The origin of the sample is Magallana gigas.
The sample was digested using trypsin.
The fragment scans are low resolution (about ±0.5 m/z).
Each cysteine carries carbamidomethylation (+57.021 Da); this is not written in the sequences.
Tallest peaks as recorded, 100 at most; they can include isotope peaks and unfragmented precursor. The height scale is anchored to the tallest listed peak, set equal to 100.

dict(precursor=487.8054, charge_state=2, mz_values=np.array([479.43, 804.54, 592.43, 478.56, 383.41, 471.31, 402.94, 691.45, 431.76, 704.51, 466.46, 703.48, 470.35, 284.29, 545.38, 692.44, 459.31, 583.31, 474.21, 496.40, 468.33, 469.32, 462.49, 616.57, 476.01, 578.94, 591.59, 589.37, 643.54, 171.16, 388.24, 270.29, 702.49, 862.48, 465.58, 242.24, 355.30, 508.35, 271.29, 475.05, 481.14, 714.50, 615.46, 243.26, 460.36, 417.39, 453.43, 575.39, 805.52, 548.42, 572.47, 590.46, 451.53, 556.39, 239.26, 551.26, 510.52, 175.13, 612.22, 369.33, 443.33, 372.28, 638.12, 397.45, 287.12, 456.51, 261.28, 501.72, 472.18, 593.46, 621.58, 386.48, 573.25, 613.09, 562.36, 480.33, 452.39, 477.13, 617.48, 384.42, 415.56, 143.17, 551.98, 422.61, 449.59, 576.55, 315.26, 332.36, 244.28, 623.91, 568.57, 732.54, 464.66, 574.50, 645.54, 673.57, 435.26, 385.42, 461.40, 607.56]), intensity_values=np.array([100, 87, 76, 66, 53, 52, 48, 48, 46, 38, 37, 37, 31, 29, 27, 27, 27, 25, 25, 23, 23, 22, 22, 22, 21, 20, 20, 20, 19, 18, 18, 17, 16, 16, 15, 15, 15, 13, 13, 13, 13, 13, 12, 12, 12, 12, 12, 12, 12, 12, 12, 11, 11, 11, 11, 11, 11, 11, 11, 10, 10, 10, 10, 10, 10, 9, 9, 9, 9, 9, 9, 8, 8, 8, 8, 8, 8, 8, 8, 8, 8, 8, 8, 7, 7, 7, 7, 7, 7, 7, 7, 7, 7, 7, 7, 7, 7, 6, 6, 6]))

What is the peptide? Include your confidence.
  AVLVIFANK - 99%

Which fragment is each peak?
143.17	a2
171.16	b2
261.28	y2
284.29	b3
315.26	y3-17
332.36	y3
383.41	b4
384.42	b4 isotope
402.94	y7^2+
478.56	precursor-18^2+
496.40	b5
574.50	y5-18
575.39	y5-17
592.43	y5
593.46	y5 isotope
643.54	b6
673.57	y6-18
691.45	y6
692.44	y6 isotope
714.50	b7
804.54	y7
805.52	y7 isotope

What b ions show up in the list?
b2, b3, b4, b5, b6 and b7.